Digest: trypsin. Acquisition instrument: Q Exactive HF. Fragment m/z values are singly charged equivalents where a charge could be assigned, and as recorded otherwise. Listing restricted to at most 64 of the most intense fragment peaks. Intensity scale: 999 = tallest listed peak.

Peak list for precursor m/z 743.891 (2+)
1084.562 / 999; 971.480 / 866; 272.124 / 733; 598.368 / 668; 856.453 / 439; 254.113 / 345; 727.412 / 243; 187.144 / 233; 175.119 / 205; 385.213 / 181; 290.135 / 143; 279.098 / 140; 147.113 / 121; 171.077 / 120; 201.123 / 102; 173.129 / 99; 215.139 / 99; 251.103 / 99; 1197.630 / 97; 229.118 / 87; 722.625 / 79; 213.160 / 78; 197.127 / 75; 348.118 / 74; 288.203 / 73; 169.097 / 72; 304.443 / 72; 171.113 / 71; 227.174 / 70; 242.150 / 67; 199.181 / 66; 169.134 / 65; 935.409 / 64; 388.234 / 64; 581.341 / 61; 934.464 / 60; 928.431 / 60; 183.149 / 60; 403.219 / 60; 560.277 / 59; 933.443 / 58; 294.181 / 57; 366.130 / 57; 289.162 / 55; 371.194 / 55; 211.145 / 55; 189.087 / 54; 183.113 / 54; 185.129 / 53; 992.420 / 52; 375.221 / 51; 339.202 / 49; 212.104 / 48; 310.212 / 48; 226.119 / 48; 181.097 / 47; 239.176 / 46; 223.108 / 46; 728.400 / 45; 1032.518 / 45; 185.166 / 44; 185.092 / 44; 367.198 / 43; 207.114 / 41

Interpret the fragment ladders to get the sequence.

Given a precursor m/z of 743.891 and a charge of 2+, the neutral mass equals 1485.767 Da.

y ions in order from the C-terminus, measured from water plus a proton (19.018):
y1 175.119: +156.101 = R
y2 289.162: +114.043 = N
y3 388.234: +99.072 = V
y5 598.368: +210.134 = tentatively L/I + P, order unknown
y6 727.412: +129.044 = E
y7 856.453: +129.041 = E
y8 971.480: +115.027 = D
y9 1084.562: +113.082 = L/I
Taking the last y ion from MH+ leaves 402.21 = an open gap

b series, N-terminal residue first, counted from a proton (1.007):
b2 189.087: +188.080 = tentatively G + M, or S + T, order unknown
b3 290.135: +101.048 = T
b4 403.219: +113.084 = L/I

Reading, N- to C-terminus: {188.080}TLLDEE{210.134}VNR (unresolved stretches are given as masses). Leu and Ile weigh the same, so both are written L.

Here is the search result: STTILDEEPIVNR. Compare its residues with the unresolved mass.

ST weighs 188.080, for the gap of 188.080.
PI weighs 210.137, for the gap of 210.134.
Whole peptide: calculated 1485.767 Da, measured 1485.767.

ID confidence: 99%
Ions assigned: b2-H2O = 171.077, y1 = 175.119, int. PI-CO = 183.149, int. IV-CO = 185.166, int. TI-CO = 187.144, b2 = 189.087, int. TI-H2O = 197.127, int. IL-CO = 199.181, int. LD-CO = 201.123, int. PI = 211.145, int. IV = 213.160, int. TI = 215.139, int. IL = 227.174, int. LD = 229.118, b3-H2O = 272.124, y2 = 289.162, b3 = 290.135, int. PIV = 310.212, b4-H2O = 385.213, y3 = 388.234, b4 = 403.219, y5-NH3 = 581.341, y5 = 598.368, y6 = 727.412, y7 = 856.453, y8 = 971.480, y9 = 1084.562